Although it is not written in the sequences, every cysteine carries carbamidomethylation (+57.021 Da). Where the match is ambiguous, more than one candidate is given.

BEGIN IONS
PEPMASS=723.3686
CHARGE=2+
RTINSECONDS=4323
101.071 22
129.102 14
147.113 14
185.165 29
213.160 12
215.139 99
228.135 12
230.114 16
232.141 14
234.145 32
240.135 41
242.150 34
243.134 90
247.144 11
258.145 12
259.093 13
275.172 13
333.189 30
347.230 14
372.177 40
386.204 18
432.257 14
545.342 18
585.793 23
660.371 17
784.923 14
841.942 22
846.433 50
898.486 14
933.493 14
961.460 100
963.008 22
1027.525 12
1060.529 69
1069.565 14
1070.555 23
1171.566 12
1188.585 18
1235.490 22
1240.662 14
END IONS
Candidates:
* GSIQVDGEDLVTGR (0.99)
Modifications: none
Chemical formula: C59H100N18O24
Calculated monoisotopic mass: 1444.7158 Da
Intensity explained: 51%
Cleavages seen: 9 of 13
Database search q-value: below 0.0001
Protein match: Basement membrane-specific heparan sulfate proteoglycan core protein (Hspg2, Q05793)
Observed mass: 1444.723 Da
Order not fixed by the main ion series: G1-I3, G7-E8, G13-R14
Assigned peaks: 961.46 = y9 | 1060.53 = y10 | 846.43 = y8 | 240.14 = b3-H2O | 242.15 = int. IQ | 333.19 = y3 | 185.17 = int. LV-CO | 585.79 = y11-H2O(2+) | 101.07 = imm(Q) | 386.20 = b4 | 1188.59 = y11 | 545.34 = y5 | 660.37 = y6 | 432.26 = y4 | 232.14 = y2 | 228.14 = int. QV | 1171.57 = y11-NH3 | 258.15 = b3 | 213.16 = int. LV

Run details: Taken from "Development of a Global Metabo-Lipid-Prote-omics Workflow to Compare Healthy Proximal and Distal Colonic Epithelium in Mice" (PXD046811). Sample organism: Mus musculus. Recorded for this sample: genotype: wild type; health: healthy. The proteins underwent trypsin digestion. How were the spectra acquired? On Q Exactive HF-X, using HCD.